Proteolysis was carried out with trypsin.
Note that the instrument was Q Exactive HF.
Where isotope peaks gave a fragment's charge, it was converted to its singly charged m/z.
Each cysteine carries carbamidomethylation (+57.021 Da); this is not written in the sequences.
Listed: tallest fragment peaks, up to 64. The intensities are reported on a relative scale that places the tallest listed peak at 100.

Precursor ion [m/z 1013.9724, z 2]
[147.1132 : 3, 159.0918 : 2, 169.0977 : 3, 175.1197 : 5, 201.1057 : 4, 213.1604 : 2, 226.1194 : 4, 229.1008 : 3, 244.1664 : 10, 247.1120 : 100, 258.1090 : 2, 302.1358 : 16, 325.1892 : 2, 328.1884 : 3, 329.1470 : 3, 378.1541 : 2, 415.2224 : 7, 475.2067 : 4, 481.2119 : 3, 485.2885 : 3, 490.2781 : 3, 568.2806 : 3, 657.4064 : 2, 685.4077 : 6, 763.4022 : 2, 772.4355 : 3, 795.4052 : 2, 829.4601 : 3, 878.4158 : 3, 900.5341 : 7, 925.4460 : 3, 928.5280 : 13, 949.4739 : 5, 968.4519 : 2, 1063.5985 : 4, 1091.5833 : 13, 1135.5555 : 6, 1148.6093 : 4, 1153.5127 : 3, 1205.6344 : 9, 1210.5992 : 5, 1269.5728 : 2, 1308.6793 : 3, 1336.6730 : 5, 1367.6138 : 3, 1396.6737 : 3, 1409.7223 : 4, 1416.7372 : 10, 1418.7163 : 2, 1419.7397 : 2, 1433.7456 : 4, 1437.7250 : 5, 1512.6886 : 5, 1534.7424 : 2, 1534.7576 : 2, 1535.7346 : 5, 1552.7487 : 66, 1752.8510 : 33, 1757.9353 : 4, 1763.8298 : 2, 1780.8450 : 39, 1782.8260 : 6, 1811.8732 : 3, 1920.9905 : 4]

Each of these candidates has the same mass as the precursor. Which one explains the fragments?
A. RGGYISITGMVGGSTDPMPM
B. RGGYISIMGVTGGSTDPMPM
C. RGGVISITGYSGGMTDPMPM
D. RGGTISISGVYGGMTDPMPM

D; RGGTISISGVYGGMTDPMPM.

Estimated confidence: 99%
Ions assigned:
y2-H2O 229.1008
y2 247.1120
y3 378.1541
y4 475.2067
b5 485.2885
a7 657.4064
b7 685.4077
b8 772.4355
b9 829.4601
a10 900.5341
b10 928.5280
a11 1063.5985
b11 1091.5833
b12 1148.6093
b13 1205.6344
a14 1308.6793
b14 1336.6730
a15 1409.7223
b15 1437.7250
b16-H2O 1534.7424
b16-NH3 1535.7346
b16 1552.7487
a18 1752.8510
b18-NH3 1763.8298
b18 1780.8450